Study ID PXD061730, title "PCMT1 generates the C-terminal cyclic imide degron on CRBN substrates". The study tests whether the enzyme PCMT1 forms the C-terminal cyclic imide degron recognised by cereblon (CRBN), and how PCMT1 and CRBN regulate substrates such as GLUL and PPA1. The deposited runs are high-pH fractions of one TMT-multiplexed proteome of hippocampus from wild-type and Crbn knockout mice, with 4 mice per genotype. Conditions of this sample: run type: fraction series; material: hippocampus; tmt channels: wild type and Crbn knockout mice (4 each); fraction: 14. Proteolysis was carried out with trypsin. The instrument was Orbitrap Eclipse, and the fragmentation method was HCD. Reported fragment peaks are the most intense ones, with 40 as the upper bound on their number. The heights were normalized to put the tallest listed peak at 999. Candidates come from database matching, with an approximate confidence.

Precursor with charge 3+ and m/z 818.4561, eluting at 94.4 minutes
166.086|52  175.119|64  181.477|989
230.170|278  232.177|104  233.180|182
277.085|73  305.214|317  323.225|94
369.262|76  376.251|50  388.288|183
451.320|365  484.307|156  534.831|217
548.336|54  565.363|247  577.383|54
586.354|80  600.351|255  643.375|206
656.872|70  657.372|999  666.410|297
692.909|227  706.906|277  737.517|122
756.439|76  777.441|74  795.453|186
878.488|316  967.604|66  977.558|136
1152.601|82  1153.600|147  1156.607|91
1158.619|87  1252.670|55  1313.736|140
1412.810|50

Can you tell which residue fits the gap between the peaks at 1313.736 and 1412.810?
A residue mass of 99.068, that of valine (V), matches the observed gap of 99.074.

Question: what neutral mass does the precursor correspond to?
It comes to 2452.346 Da, via (m/z − 1.00728) × 3.

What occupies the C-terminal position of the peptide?
K, lysine.

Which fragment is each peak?
internal M(+15.99)E at 277.09; tag ion at 305.21; b1++ at 369.26; y1 at 451.32; b3++ at 484.31; b4++ at 534.83; y2-NH3 at 548.34; y2 at 565.36; b5++ at 600.35; b6++ at 657.37; y3 at 666.41; b7++ at 706.91; b1 at 737.52; b8++ at 756.44; y4-H2O at 777.44; y4 at 795.45; y5-CH4SO at 878.49; b3 at 967.60; y6-CH4SO at 977.56; b6 at 1313.74; b7 at 1412.81

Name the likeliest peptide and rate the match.
(+304.21)-K(+304.21)TETMNVVM(+15.99)ETNK(+304.21) (very strong, 99%)

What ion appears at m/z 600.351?
Ion b5++ is the peak at m/z 600.351: the first 5 residues (KTETM), charge 2+.

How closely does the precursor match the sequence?
Calculation gives m/z 818.4568, hence an error of -0.9 ppm.